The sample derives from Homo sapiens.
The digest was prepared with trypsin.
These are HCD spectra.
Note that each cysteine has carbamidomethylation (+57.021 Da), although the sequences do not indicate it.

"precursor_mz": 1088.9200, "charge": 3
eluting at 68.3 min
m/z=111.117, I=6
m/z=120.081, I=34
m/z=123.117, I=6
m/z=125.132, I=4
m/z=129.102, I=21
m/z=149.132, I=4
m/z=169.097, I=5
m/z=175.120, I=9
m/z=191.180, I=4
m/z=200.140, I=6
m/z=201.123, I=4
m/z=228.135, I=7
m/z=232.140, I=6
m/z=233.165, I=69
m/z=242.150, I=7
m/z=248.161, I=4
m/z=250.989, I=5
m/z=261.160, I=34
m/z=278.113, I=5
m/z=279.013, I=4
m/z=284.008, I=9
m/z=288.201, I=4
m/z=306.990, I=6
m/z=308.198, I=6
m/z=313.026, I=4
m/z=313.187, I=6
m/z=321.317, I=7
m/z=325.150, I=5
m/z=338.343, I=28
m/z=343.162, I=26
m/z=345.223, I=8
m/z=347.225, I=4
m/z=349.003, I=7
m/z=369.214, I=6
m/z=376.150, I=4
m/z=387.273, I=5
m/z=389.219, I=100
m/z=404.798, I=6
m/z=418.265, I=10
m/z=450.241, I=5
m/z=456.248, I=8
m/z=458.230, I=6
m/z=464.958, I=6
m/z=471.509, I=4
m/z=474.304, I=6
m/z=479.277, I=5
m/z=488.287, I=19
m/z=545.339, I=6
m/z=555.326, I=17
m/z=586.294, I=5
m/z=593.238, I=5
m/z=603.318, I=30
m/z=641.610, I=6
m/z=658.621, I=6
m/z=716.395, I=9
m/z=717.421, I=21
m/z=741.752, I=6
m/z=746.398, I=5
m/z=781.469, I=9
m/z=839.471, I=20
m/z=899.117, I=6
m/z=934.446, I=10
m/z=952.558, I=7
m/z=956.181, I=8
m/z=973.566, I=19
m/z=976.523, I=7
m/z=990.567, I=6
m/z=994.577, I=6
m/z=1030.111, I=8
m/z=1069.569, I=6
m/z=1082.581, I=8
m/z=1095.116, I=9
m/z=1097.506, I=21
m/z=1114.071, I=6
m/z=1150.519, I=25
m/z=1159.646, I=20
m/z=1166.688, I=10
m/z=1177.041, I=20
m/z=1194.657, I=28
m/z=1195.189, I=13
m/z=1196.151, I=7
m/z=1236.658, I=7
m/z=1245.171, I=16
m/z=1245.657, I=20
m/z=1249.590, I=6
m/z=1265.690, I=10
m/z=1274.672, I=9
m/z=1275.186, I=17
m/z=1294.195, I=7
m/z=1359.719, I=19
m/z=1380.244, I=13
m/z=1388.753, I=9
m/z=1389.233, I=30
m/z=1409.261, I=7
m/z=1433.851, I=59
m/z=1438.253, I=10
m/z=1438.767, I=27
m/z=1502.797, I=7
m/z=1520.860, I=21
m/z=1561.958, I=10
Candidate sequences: {"FIQVDICAEELGN[Deamidated]NVKPAVTLLGNIHAVTK": "45%", "FIQVDICAEELGNN[Deamidated]VKPAVTLLGNIHAVTK": "45%", "FIQVDICAEELGNNVKPAVTLLGNIHAVTK isolated at M+1": "5%"}
Source protein: 2-hydroxyacyl-CoA lyase 1 (HACL1, Q9UJ83)
Neutral mass: 3263.738 Da
Peak assignments (first sequence):
- 120.081: Imm-F
- 129.102: y1-18
- 169.097: int(PA)
- 200.140: int(QV-28)
- 201.123: y4-17^2+
- 228.135: int(QV)
- 233.165: a2
- 242.150: int(IQ)
- 248.161: y2
- 261.160: b2
- 343.162: int(QVD)
- 347.225: y3
- 369.214: int(PAVT)
- 389.219: b3
- 418.265: y4
- 456.248: int(IQVD)
- 488.287: b4
- 555.326: y5
- 586.294: b5-17
- 603.318: b5
- 716.395: b6
- 717.421: y14^2+
- 781.469: y15^2+
- 839.471: y8
- 952.558: y9
- 1095.116: y21^2+
- 1159.646: y22^2+
- 1166.688: y11
- 1275.186: y24^2+
- 1380.244: y26-18^2+
- 1389.233: y26^2+
- 1433.851: y14
- 1438.767: y27^2+
- 1502.797: y28^2+
- 1561.958: y15